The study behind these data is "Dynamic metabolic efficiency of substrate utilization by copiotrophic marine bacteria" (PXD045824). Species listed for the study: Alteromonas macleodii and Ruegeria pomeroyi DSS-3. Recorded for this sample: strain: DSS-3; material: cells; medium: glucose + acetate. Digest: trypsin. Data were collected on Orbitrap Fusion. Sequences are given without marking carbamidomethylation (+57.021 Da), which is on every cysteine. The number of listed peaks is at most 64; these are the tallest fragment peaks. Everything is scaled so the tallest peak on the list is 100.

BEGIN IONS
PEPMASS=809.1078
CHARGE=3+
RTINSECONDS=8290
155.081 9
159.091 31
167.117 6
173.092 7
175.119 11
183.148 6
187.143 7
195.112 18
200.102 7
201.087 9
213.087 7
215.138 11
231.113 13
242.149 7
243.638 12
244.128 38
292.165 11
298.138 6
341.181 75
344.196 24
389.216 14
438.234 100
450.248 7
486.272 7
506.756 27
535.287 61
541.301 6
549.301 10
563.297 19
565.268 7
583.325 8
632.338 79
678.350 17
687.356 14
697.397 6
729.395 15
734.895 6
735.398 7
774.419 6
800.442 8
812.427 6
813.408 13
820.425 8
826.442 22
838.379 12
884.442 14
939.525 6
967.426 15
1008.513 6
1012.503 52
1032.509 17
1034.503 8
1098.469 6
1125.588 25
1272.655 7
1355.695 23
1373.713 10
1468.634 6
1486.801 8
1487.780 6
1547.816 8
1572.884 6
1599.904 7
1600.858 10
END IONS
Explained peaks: y3 +PGA = 244.128 | y4 +P = 341.181 | y5 +P = 438.234 | y6 +P = 535.287 | y7 +P = 632.338 | y8 +P = 729.395 | y9 +P = 826.442 | y10 +L = 939.525 | b2 +AE = 201.087 | b7 = 813.408 | b8 +A = 884.442 | b9 +Q = 1012.503 | b9^2+ = 506.756 | b10 +L = 1125.588 | b10^2+ = 563.297 | b11 +F = 1272.655 | b12 +T = 1373.713 | b12^2+ = 687.356 | b13 +I = 1486.801 | b14^2+ +L = 800.442 | b12-18 = 1355.695 | b12-18^2+ = 678.350 | b13-18^2+ = 734.895 | a2 = 173.092 | internal PG = 155.081 | internal PP-28 = 167.117 | internal TI-28 = 187.143 | internal PP = 195.112 | internal AQ = 200.102 | internal TI = 215.138 | internal QL = 242.149 | internal PPP = 292.165 | internal QLF = 389.216 | internal PPPPP = 486.272 | internal PPPPPP = 583.325 | b13-18^2+ M+1 = 735.398
ID: AEDVRELAQLFTILPPPPPPPGA
Certainty: 99%
Could also be: none found
Modified residues: none; Formula: C113H177N27O32; Intensity explained: 74%; Cleavages seen: 15 of 22; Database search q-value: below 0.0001; Source protein: Antifreeze protein, type I (SPO2988, Q5LP62); Measured neutral mass: 2424.302 Da; Residues the ladder does not order: A1-E2, D3-L7, P21-A23